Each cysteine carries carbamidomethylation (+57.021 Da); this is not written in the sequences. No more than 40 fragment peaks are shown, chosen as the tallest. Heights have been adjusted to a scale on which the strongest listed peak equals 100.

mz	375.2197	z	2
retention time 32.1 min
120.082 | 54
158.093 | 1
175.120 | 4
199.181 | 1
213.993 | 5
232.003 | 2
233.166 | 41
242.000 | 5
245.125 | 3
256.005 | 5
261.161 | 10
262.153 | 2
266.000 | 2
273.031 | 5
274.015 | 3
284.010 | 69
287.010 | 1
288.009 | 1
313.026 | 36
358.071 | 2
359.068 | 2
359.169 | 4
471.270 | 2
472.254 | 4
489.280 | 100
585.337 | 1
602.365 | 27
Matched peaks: 120.082 imm. F; 158.093 y1-NH3; 175.120 y1; 233.166 a2; 245.125 y2-NH3; 261.161 b2; 262.153 y2; 359.169 y3-NH3; 471.270 y4-H2O; 472.254 y4-NH3; 489.280 y4; 585.337 y5-NH3; 602.365 y5
Call: FLLNSR 95%
Monoisotopic mass: 748.4232 Da; Mass error: +2.2 ppm; Cleavages seen: 4 of 5; From protein: Transmembrane protein 120A (TMEM120A, Q9BXJ8); Organism: Homo sapiens; Residues whose order the peaks leave open: L3-N4

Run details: The sample comes from Homo sapiens. Protease: trypsin. Dissociation method: HCD.